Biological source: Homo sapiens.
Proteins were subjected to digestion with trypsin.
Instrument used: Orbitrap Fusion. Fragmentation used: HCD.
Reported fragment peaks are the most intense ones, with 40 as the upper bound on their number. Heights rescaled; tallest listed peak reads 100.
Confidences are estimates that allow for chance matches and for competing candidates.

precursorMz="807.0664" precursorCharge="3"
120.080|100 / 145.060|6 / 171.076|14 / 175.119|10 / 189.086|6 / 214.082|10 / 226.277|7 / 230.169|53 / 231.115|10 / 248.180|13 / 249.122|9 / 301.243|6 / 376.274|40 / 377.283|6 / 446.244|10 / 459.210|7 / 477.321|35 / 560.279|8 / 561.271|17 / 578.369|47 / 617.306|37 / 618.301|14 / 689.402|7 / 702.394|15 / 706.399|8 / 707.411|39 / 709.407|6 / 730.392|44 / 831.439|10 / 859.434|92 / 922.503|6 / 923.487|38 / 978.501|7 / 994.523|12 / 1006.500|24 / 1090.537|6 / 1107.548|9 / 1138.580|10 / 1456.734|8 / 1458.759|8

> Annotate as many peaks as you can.
120.080: immonium F, 145.060: int(SG), 171.076: int(TS-H2O), 189.086: int(TS), 230.169: intact tag, 249.122: int(FT), 376.274: y1, 446.244: b2, 477.321: y2, 578.369: y3, 617.306: b4, 689.402: y4-H2O, 702.394: a5, 707.411: y4, 730.392: b5, 831.439: a6, 859.434: b6, 923.487: y6, 978.501: a7, 994.523: y7, 1006.500: b7, 1107.548: b8, 1138.580: y9

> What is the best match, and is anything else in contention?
{"[TMT6plex]-SENGLEFTSSGSAN[Deamidated]TETTK[TMT6plex]": "high, 95%"}